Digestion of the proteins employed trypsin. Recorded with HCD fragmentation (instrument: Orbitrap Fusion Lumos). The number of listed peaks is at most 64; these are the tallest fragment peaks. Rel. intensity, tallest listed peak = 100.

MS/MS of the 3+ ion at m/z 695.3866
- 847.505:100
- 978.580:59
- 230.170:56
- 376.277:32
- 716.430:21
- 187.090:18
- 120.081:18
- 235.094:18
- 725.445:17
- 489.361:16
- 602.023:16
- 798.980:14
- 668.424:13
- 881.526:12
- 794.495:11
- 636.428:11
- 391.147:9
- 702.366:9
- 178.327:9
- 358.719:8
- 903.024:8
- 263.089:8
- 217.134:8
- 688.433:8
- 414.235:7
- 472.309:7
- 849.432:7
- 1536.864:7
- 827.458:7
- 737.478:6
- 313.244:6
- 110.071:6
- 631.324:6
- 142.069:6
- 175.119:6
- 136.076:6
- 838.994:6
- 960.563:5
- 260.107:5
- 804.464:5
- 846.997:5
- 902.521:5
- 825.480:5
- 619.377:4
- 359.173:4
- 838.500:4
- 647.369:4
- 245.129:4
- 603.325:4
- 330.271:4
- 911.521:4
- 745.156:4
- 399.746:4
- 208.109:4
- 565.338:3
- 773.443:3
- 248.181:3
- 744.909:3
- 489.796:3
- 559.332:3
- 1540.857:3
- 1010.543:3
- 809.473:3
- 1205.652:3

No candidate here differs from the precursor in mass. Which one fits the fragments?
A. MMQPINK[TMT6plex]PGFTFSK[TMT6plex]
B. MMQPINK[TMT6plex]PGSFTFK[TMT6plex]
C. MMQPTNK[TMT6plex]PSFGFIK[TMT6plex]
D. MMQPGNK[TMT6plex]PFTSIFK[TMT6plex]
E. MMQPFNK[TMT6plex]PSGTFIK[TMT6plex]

E, which is MMQPFNK[TMT6plex]PSGTFIK[TMT6plex]. Matches among the b and y ions: 6 for A, 6 for B, 8 for C, 7 for D and 14 for E.

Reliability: very strong
Interpreted peaks: 376.277 -> y_1+ | 489.361 -> y_2+ | 636.428 -> y_3+ | 737.478 -> y_4+ | 794.495 -> y_5+ | 881.526 -> y_6+ | 978.580 -> y_7+ | 489.796 -> y_7++ | 668.424 -> y_8++ | 725.445 -> y_9++ | 798.980 -> y_10++ | 847.505 -> y_11++ | 565.338 -> y_11+++ | 263.089 -> b_2+ | 391.147 -> b_3+ | 960.563 -> y_7-H2O+ | 838.500 -> y_11-H2O++ | 838.994 -> y_11-NH3++ | 902.521 -> y_12-H2O++ | 903.024 -> y_12-NH3++ | 235.094 -> a_2+ | 217.134 -> internal-PF-CO | 245.129 -> internal-PF | 260.107 -> internal-MQ | 359.173 -> internal-PFN | 472.309 -> internal-NK[TMT6plex] | 619.377 -> internal-FNK[TMT6plex] | 716.430 -> internal-PFNK[TMT6plex] | 120.081 -> immonium F | 230.170 -> intact tag